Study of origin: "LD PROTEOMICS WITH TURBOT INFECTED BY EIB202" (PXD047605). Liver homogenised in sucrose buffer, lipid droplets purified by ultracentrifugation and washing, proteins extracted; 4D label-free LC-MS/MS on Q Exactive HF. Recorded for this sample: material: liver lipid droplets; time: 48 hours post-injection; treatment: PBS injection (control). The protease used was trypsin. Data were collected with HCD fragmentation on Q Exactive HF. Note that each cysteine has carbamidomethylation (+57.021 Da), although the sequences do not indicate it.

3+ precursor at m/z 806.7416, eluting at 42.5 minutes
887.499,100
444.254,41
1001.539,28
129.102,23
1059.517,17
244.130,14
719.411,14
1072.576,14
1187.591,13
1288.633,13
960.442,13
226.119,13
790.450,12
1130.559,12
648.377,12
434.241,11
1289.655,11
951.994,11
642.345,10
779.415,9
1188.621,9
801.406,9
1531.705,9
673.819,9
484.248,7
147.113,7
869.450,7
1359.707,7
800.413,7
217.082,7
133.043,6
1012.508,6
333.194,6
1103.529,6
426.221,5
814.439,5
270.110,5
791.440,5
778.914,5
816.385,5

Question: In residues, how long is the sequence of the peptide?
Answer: A total of 23 residues.

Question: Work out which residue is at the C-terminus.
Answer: The residue is lysine (K).

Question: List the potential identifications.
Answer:
1. DKPTTVGTCVATDANPAATITWK (almost certain, 99%)

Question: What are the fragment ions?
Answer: 129.102 y1-H2O+ | 133.043 immonium C(cam) | 147.113 y1+ | 217.082 internal TD | 226.119 b2-H2O+ | 244.130 b2+ | 333.194 y2+ | 434.241 y3+ | 444.254 y8++ | 642.345 b6+ | 648.377 y5+ | 673.819 b13++ | 719.411 y6+ | 790.450 y7+ | 800.413 b8+ | 887.499 y8+ | 960.442 b9+ | 1001.539 y9+ | 1059.517 b10+ | 1072.576 y10+ | 1130.559 b11+ | 1187.591 y11+ | 1288.633 y12+ | 1359.707 y13+ | 1531.705 b15+

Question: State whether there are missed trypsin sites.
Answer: No missed cleavages.

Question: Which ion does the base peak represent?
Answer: Peak m/z 887.499 -> y8+: the last 8 residues (PAATITWK), charge 1+.